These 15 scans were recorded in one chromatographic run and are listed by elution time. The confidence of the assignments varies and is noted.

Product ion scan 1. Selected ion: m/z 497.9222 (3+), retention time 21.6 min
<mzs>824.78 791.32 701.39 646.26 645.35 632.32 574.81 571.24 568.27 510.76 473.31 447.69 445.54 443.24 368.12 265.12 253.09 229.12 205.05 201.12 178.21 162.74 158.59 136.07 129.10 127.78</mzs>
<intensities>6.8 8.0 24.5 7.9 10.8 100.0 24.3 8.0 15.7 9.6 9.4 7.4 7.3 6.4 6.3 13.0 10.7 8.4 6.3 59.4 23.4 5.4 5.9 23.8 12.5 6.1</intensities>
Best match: DLDGGREFEVRAK [90%]
Theoretical neutral mass: 1490.7478 Da
Fragment matches: 473.31 [y4], 574.81 [y10(2+)], 632.32 [y11(2+)], 229.12 [b2], 129.10 [y1-H2O], 201.12 [a2]

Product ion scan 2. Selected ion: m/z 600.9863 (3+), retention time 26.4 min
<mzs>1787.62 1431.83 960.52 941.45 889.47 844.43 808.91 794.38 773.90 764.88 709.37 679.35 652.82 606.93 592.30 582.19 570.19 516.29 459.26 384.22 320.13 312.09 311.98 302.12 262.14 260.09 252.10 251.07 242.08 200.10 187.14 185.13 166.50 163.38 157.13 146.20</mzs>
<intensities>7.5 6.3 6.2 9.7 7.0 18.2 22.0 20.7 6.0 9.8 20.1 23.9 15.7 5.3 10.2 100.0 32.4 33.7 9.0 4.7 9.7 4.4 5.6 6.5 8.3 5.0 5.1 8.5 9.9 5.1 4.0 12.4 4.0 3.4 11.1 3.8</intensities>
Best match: IAAQLSEQAGSEAERIK [90%]
Theoretical neutral mass: 1799.9377 Da
From protein: ATP synthase subunit b-delta (atpFH, A0R203)
Species: Mycolicibacterium smegmatis
Fragment matches: 889.47 [y8], 960.52 [y9], 652.82 [y12(2+)], 709.37 [y13(2+)], 808.91 [y15(2+)], 844.43 [y16(2+)], 185.13 [b2], 384.22 [b4], 764.88 [y14-NH3(2+)], 157.13 [a2]

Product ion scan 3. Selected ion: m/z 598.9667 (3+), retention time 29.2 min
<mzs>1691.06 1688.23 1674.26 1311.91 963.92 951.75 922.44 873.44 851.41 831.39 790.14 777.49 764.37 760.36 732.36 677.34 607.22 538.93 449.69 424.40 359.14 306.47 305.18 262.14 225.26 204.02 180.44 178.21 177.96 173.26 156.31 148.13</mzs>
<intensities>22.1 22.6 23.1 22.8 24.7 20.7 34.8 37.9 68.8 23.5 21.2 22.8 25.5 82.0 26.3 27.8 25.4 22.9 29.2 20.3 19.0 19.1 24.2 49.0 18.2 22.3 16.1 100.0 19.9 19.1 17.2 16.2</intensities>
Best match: DYREPVLASSTDGVGTK [90%]
Theoretical neutral mass: 1793.8796 Da
From protein: Phosphoribosylformylglycinamidine cyclo-ligase (purM, A0R4D8)
Species: Mycolicibacterium smegmatis
Fragment matches: 305.18 [y3], 677.34 [y7], 764.37 [y8], 851.41 [y9], 922.44 [y10], 760.36 [b6], 873.44 [b7], 732.36 [a6]

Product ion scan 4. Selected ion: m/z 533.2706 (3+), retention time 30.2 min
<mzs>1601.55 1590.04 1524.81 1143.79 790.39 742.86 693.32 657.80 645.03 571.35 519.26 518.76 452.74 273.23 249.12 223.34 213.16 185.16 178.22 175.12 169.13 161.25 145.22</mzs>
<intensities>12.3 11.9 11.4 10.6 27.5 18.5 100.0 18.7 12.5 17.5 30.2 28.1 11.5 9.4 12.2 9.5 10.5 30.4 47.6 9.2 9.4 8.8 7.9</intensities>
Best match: LVAYDQRYDIADR [90%]
Theoretical neutral mass: 1596.7896 Da
From protein: Delta(24)-sterol reductase (MSMEG_6283, A0R5R4)
Species: Mycolicibacterium smegmatis
Fragment matches: 175.12 [y1], 518.76 [y8(2+)], 657.80 [y10(2+)], 693.32 [y11(2+)], 742.86 [y12(2+)], 213.16 [b2], 185.16 [a2], 519.26 [y8(2+)+i]

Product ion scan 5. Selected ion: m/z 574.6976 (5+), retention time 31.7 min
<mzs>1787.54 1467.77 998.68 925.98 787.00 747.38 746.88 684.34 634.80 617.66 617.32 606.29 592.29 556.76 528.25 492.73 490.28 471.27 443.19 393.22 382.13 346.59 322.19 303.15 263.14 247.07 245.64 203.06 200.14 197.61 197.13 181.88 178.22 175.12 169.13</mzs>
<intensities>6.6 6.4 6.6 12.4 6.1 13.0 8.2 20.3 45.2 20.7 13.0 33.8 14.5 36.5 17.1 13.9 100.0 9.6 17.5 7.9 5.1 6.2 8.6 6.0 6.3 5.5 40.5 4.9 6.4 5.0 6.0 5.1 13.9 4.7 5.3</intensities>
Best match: AFERDHEVAGVGVTGKPVIAGSSDPAFR [90%]
Theoretical neutral mass: 2868.4519 Da
From protein: OsmC-like protein (MSMEG_0552, A0QPX5)
Species: Mycolicibacterium smegmatis
Fragment matches: 175.12 [y1], 322.19 [y2], 393.22 [y3], 490.28 [y4], 245.64 [y4(2+)], 303.15 [y5(2+)], 443.19 [b7(2+)], 492.73 [b8(2+)], 528.25 [b9(2+)], 556.76 [b10(2+)], 606.29 [b11(2+)], 634.80 [b12(2+)], 684.34 [b13(2+)], 617.32 [b18(3+)], 169.13 [int. PV-CO], 197.13 [int. PV], 203.06 [int. SD], 382.13 [int. DHE], 617.66 [b18(3+)+i]

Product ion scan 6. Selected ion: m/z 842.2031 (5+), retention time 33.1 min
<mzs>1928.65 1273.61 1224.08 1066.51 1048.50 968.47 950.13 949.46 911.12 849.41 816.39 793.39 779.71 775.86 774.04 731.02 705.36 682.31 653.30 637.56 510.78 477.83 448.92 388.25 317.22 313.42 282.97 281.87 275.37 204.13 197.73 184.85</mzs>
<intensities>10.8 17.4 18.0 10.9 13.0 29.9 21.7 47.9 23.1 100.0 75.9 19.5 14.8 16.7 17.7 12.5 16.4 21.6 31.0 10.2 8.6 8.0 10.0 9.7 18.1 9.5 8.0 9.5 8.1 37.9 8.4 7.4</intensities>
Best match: SNHGTC(cam)ANQRPIVDAGQRVEAGQVIADGPC(cam)TQNGEMALGK [90%]
Theoretical neutral mass: 4205.9753 Da
From protein: DNA-directed RNA polymerase subunit beta (rpoB, P60281)
Species: Mycolicibacterium smegmatis
Fragment matches: 204.13 [y2], 317.22 [y3], 388.25 [y4], 705.36 [y7], 1048.50 [y10], 653.30 [y12(2+)], 775.86 [b14(2+)], 731.02 [b20(3+)], 1224.08 [b23(2+)], 816.39 [b23(3+)], 1273.61 [b24(2+)], 849.41 [b24(3+)]

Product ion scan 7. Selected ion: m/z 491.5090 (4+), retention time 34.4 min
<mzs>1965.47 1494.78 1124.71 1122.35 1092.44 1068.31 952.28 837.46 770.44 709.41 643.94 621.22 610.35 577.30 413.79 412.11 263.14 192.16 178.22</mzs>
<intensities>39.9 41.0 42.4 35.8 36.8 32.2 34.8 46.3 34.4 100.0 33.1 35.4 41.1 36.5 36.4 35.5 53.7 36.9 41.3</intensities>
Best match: DKLPGVAENAMQGGLHVAR [60%] or anything else [40%]
Fragment matches: 709.41 [y7], 837.46 [y8], 577.30 [y11(2+)], 610.35 [b6]

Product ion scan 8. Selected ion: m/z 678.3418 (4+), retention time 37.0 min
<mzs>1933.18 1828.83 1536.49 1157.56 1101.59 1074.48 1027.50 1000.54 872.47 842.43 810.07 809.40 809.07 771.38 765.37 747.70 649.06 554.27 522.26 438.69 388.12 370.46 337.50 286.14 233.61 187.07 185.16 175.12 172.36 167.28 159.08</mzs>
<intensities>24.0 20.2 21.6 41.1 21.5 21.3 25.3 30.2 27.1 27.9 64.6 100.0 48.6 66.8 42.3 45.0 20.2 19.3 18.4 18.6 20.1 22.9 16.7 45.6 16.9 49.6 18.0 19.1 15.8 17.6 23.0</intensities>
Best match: GEVIASTFDRPPSDHTQAAELAIER [90%]
Theoretical neutral mass: 2709.3358 Da
From protein: Transcription termination factor Rho (rho, I7G6F1)
Species: Mycolicibacterium smegmatis
Fragment matches: 175.12 [y1], 872.47 [y8], 1000.54 [y9], 1101.59 [y10], 747.70 [y20(3+)], 771.38 [y21(3+)], 809.07 [y22(3+)], 187.07 [b2], 286.14 [b3], 765.37 [b22(3+)], 159.08 [a2], 809.40 [y22(3+)+i]

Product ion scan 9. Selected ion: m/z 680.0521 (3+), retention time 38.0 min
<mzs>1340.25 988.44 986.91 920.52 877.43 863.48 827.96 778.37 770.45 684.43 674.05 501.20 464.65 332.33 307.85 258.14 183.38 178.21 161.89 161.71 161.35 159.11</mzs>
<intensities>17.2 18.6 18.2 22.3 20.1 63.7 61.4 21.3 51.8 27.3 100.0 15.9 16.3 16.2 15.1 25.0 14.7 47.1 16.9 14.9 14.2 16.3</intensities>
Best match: QALADGDVTALTRVPGIGKR [60%] or anything else [40%]
Fragment matches: 684.43 [y13(2+)], 770.45 [y15(2+)], 827.96 [y16(2+)], 863.48 [y17(2+)], 674.05 [p-H2O(3+)]

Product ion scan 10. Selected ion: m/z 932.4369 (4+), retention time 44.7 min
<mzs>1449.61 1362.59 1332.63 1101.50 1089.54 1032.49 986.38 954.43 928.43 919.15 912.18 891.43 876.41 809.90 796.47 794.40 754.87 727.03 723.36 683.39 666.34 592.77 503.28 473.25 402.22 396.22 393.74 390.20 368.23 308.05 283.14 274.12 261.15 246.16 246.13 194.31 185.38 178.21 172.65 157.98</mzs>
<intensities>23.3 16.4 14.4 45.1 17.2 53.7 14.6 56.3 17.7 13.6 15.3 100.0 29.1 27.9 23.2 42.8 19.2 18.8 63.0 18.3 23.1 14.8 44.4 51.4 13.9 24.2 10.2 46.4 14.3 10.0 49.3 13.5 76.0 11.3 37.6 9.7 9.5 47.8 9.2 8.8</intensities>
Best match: C(cam)LKAPILSDSSC(cam)KSAYPGQITSNM(ox)FC(cam)AGYLEGGK [99%]
Theoretical neutral mass: 3725.7198 Da
From protein: Serine protease 1 (PRSS1, P00760)
Species: Bos taurus
Fragment matches: 261.15 [y3], 390.20 [y4], 503.28 [y5], 666.34 [y6], 723.36 [y7], 794.40 [y8], 954.43 [y9], 1101.50 [y10], 1362.59 [y12], 1449.61 [y13], 274.12 [b2], 402.22 [b3], 473.25 [b4], 683.39 [b6], 796.47 [b7], 1332.63 [b12], 809.90 [b15(2+)], 891.43 [b16(2+)], 1032.49 [b19(2+)], 246.13 [a2], 283.14 [int. PGQ], 396.22 [int. PGQI]

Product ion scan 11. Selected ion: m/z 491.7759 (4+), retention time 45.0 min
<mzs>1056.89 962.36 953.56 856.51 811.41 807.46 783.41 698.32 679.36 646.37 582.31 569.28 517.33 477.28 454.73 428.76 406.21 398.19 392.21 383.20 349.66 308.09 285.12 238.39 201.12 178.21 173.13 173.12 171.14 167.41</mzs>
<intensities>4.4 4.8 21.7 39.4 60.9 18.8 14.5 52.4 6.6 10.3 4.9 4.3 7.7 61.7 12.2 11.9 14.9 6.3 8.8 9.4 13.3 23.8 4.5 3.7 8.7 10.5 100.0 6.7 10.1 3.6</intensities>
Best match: SLPREWELPPIEELKK [90%]
Theoretical neutral mass: 1963.0779 Da
From protein: Geranylgeranyl reductase (MSMEI_0998, I7G7T9)
Species: Mycolicibacterium smegmatis
Fragment matches: 517.33 [y4], 646.37 [y5], 856.51 [y7], 428.76 [y7(2+)], 953.56 [y8], 477.28 [y8(2+)], 201.12 [b2], 173.13 [a2], 383.20 [int. PRE], 569.28 [int. PREW], 582.31 [int. PIEEL], 679.36 [int. PPIEEL], 698.32 [int. PREWE], 811.41 [int. PREWEL]

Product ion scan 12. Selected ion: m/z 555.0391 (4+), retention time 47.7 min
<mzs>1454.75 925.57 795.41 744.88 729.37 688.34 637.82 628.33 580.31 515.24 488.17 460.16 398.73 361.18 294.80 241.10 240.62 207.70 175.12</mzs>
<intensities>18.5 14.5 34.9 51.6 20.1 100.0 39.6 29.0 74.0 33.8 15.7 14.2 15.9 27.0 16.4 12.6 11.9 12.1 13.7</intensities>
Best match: KGDDVLTITDERASELLADR [90%]
Theoretical neutral mass: 2216.1285 Da
From protein: DNA topoisomerase 1 (topA, A0R5D9)
Species: Mycolicibacterium smegmatis
Fragment matches: 175.12 [y1], 361.18 [y3], 580.31 [y10(2+)], 637.82 [y11(2+)], 688.34 [y12(2+)], 744.88 [y13(2+)], 795.41 [y14(2+)], 515.24 [b5], 628.33 [b6], 729.37 [b7]

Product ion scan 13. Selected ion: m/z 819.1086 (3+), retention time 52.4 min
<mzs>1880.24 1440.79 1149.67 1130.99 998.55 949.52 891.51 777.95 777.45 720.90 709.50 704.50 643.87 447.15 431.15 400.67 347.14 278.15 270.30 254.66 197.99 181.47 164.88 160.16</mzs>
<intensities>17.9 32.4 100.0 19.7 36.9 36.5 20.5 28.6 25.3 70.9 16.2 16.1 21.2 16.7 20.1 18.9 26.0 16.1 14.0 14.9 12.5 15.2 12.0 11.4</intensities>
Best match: MSQIVDEVLPGHPAGILAGPNIAR [90%]
Theoretical neutral mass: 2454.3053 Da
From protein: Glycerol-3-phosphate dehydrogenase [NAD(P)+] (gpsA, A0QRJ6)
Species: Mycolicibacterium smegmatis
Fragment matches: 1149.67 [y12], 643.87 [y13(2+)], 1440.79 [y15], 720.90 [y15(2+)], 777.45 [y16(2+)], 891.51 [y18(2+)], 998.55 [y20(2+)], 347.14 [b3], 777.95 [y16(2+)+i]

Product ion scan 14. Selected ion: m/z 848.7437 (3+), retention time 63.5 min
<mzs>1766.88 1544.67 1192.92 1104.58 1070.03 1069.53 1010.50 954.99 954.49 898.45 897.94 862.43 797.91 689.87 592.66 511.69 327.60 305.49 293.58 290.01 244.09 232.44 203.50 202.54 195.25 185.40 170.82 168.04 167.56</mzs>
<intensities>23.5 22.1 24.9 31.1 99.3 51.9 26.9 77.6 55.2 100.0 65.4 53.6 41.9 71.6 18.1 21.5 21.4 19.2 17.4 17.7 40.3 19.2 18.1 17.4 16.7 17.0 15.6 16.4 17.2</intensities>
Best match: DAGYTELAETDAWPAAGRFFTVR [90%]
Theoretical neutral mass: 2543.2081 Da
From protein: Probable M18 family aminopeptidase 2 (apeB, I7FLC6)
Species: Mycolicibacterium smegmatis
Fragment matches: 689.87 [y12(2+)], 797.91 [y14(2+)], 862.43 [y15(2+)], 897.94 [y16(2+)], 954.49 [y17(2+)], 1069.53 [y19(2+)], 244.09 [b3], 1104.58 [y10-NH3], 898.45 [y16(2+)+i], 954.99 [y17(2+)+i], 1070.03 [y19(2+)+i]

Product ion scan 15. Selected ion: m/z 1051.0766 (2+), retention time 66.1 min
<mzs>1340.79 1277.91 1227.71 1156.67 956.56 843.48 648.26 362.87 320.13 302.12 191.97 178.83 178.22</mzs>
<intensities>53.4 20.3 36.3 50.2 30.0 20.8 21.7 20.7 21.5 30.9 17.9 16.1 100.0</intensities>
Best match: STMVNDILATVLANKLNGAR [90%]
Theoretical neutral mass: 2100.1361 Da
From protein: UvrABC system protein A (uvrA, A0QYW4)
Species: Mycolicibacterium smegmatis
Fragment matches: 843.48 [y8], 956.56 [y9], 1156.67 [y11], 1227.71 [y12], 1340.79 [y13], 320.13 [b3], 648.26 [b6], 302.12 [b3-H2O]

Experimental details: Species of origin: Mycolicibacterium smegmatis. Peptides were produced with trypsin as the protease. Run on Orbitrap Fusion Lumos, fragmented with HCD.